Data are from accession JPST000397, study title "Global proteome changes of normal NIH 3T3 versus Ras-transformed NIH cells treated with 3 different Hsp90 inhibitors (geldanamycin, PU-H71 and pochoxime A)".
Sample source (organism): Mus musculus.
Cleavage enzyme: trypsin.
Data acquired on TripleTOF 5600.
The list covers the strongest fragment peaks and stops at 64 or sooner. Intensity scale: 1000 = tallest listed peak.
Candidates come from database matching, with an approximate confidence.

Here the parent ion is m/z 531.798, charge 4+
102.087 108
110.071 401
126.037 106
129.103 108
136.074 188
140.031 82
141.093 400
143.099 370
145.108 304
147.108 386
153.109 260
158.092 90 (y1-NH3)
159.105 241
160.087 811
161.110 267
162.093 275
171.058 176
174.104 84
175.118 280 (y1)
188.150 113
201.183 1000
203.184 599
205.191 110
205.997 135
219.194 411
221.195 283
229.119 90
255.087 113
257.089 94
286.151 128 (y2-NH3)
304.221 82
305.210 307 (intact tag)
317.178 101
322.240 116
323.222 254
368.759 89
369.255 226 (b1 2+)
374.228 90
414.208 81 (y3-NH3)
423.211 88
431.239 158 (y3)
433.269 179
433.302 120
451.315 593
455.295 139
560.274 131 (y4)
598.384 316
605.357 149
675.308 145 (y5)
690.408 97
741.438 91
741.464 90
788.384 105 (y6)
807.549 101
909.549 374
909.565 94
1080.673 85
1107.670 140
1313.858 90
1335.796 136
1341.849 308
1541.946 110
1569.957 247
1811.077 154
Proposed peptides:
1) (itraq8)-K(itraq8)LEELDLDEQQR (confidence 90%)
Calculated mass: 2123.1684 Da
Explained intensity: 12%
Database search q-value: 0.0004
From protein: Dual specificity mitogen-activated protein kinase kinase 2 (Map2k2, Q63932)
Protein's organism: Mus musculus
Measured neutral mass: 2123.163 Da
Order not shown by the fragments: L2-D6